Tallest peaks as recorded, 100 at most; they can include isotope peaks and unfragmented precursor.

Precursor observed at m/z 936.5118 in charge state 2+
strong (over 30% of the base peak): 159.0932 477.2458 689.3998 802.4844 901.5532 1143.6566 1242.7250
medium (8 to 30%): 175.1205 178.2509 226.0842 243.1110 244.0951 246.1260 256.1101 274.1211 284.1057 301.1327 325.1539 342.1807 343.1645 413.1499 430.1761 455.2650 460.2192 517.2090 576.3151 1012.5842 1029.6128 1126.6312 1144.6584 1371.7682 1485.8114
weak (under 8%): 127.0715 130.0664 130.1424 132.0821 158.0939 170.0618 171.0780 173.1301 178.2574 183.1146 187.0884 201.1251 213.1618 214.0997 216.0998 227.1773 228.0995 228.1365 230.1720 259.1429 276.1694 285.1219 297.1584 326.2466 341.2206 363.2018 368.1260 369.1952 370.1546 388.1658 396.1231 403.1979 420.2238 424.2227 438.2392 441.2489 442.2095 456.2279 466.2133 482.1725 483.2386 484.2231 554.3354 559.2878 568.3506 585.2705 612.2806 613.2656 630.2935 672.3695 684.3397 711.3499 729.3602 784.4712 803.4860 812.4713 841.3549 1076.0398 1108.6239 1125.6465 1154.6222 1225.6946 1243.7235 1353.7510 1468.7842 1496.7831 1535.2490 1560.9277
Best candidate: LSWNEVNQVILVGGSTR, very strong
Modified residues: none; Molecular formula: C82H134N24O26; Precursor error: +10.1 ppm; Matched intensity: 83%; Bonds covered: 15 of 16; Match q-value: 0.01; From protein: Chaperone protein DnaK (dnaK, B8FUN4); Protein positions: 300-316; Stretches of unproven order: L1-S2
Peaks accounted for: 130.1424 = tag reporter, 158.0939 = y1-NH3, 159.0932 = imm W, 173.1301 = a2, 175.1205 = y1, 183.1146 = b2-H2O, 201.1251 = b2, 213.1618 = VI internal, 216.0998 = NE-CO internal, 226.0842 = NE-H2O internal, 227.1773 = IL internal, 228.1365 = QV internal, 243.1110 = NQ internal, 244.0951 = NE internal, 246.1260 = SW-CO internal, 256.1101 = SW-H2O internal, 259.1429 = y2-NH3, 274.1211 = SW internal, 276.1694 = y2, 301.1327 = WN internal, 325.1539 = NEV-H2O internal, 326.2466 = VIL internal, 341.2206 = QVI internal, 342.1807 = VNQ internal, 343.1645 = NEV internal, 363.2018 = y3, 369.1952 = b3-H2O, 370.1546 = SWN-H2O internal, 388.1658 = SWN internal, 403.1979 = y4-NH3, 420.2238 = y4, 430.1761 = WNE internal, 441.2489 = VNQV internal, 455.2650 = NQVI internal, 460.2192 = y5-NH3, 477.2458 = y5, 483.2386 = b4-H2O, 484.2231 = b4-NH3, 517.2090 = SWNE internal, 559.2878 = y6-NH3, 576.3151 = y6, 612.2806 = b5-H2O, 613.2656 = b5-NH3, 630.2935 = b5, 672.3695 = y7-NH3, 689.3998 = y7, 711.3499 = b6-H2O, 729.3602 = b6, 784.4712 = y8-H2O, 802.4844 = y8, 803.4860 = y8 13C, 901.5532 = y9, 1012.5842 = y10-NH3, 1029.6128 = y10, 1125.6465 = y11-H2O, 1126.6312 = y11-NH3, 1143.6566 = y11, 1144.6584 = y11 13C, 1225.6946 = y12-NH3, 1242.7250 = y12, 1243.7235 = y12 13C, 1353.7510 = y13-H2O, 1371.7682 = y13, 1468.7842 = y14-NH3, 1485.8114 = y14

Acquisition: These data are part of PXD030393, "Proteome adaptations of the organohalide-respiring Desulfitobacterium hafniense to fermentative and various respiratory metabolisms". Sample: Desulfitobacterium hafniense DCB-2. Peptides were generated by digestion with trypsin. The mass spectrometer used was Orbitrap Fusion Lumos, with HCD as the fragmentation method.